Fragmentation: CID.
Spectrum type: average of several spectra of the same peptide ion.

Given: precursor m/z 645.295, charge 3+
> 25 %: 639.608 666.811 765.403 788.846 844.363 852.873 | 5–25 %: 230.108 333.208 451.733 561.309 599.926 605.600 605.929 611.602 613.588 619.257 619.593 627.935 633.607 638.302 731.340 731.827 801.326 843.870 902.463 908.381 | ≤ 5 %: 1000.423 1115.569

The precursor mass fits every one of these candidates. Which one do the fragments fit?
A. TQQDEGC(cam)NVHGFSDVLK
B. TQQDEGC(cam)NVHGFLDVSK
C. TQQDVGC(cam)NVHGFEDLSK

Choice B, TQQDEGC(cam)NVHGFLDVSK.

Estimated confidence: 0.99
Ions assigned:
230.108 → b2
333.208 → y3
451.733 → y8++
561.309 → y5
611.602 → y16+++
638.302 → y11++
639.608 → parent-NH3+++
666.811 → y12++
731.340 → y13++
765.403 → y7
788.846 → y14++
801.326 → b14++
843.870 → y15-H2O++
844.363 → y15-NH3++
852.873 → y15++
902.463 → y8
908.381 → y16-NH3++
1115.569 → y10